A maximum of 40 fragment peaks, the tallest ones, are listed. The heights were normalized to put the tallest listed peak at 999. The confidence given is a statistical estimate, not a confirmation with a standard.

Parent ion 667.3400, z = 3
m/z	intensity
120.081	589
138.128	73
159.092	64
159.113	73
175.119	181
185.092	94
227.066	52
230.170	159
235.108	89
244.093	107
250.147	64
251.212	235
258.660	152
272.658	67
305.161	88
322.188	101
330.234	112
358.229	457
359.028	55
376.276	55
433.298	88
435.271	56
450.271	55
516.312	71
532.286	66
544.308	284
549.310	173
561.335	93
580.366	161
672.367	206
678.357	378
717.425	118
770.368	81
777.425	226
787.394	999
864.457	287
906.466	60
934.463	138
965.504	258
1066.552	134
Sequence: (+229.16)-QWQDFTTSVENLFR
Estimated confidence: almost certain, 99%
Alternative assignments: none in contention
PTMs: a TMT 6/10/11-plex tag on the N-terminus
Share of listed intensity explained: 78%
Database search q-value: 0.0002
Source protein: Nesprin-2 (SYNE2, Q8WXH0)
Protein's organism: Homo sapiens
Neutral mass: 1998.998 Da
Fragment annotation: b4 = 787.394, imm(F) = 120.081, b1 = 358.229, y5 = 678.357, y7 = 864.457, b2 = 544.308, y8 = 965.504, y6 = 777.425, b3 = 672.367, y1 = 175.119, y4 = 549.310, intact tag = 230.170, b5 = 934.463, y9 = 1066.552, a1 = 330.234, internal-QD = 244.093, y2 = 322.188, y2-NH3 = 305.161, b4-NH3 = 770.368, a2 = 516.312, y4-NH3 = 532.286, imm(W) = 159.092, a5 = 906.466, y3 = 435.271

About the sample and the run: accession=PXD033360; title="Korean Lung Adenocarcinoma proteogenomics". The sample comes from Homo sapiens. Experimental condition: material: lung tissue; clinical group: never-smoker lung adenocarcinoma without EGFR or ALK alteration; extract: tryptic peptides, high-pH reversed-phase fraction, global proteome; fraction: 13. The protease here was trypsin. MS/MS on Q Exactive, fragmentation by HCD.